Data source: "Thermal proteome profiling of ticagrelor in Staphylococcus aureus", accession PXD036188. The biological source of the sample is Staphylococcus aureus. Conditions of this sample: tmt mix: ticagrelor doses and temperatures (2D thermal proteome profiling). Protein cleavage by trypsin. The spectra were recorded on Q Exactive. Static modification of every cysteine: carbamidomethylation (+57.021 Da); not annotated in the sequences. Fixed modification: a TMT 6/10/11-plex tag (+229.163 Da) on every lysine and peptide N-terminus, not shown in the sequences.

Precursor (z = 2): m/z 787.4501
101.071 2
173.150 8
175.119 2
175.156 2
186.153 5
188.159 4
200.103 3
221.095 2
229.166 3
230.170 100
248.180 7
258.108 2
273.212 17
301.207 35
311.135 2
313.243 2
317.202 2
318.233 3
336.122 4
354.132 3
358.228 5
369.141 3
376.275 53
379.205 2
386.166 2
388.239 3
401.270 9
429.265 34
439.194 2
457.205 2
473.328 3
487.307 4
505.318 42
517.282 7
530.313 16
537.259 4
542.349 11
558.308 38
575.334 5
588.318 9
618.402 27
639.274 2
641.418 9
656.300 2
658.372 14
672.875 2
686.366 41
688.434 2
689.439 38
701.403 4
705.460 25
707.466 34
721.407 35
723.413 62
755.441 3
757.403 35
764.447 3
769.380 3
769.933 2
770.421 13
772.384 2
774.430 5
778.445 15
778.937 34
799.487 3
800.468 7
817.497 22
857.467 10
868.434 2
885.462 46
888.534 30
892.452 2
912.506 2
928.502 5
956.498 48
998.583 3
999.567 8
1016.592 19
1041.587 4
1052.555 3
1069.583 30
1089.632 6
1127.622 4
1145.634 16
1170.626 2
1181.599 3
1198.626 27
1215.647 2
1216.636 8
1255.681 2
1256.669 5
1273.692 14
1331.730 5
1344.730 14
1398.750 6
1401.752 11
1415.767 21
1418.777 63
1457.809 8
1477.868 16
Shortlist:
  AQEQAQAIEK [0.99]
Mods: only the fixed ones
Share of listed intensity explained: 65%
Cleavages seen: 9 of 9
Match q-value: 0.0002
From protein: UPF0342 protein SAV1845 (SAV1845, Q99T33)
Observed mass: 1572.886 Da
Peak identities: 101.071 -> Imm-Q, 200.103 -> internal QA, 230.170 -> intact tag, 258.108 -> internal QE, 273.212 -> a1, 301.207 -> b1, 376.275 -> y1, 386.166 -> internal QEQ, 401.270 -> a2, 429.265 -> b2, 457.205 -> internal QEQA, 487.307 -> y2-H2O, 505.318 -> y2, 530.313 -> a3, 558.308 -> b3, 618.402 -> y3, 658.372 -> a4, 686.366 -> b4, 689.439 -> y4, 757.403 -> b5, 778.445 -> p-H2O^2+, 778.937 -> p-NH3^2+, 799.487 -> y5-H2O, 800.468 -> y5-NH3, 817.497 -> y5, 857.467 -> a6, 868.434 -> b6-NH3, 885.462 -> b6, 888.534 -> y6, 928.502 -> a7, 956.498 -> b7, 998.583 -> y7-H2O, 999.567 -> y7-NH3, 1016.592 -> y7, 1041.587 -> a8, 1052.555 -> b8-NH3, 1069.583 -> b8, 1127.622 -> y8-H2O, 1145.634 -> y8, 1170.626 -> a9, 1181.599 -> b9-NH3, 1198.626 -> b9, 1255.681 -> y9-H2O, 1256.669 -> y9-NH3, 1273.692 -> y9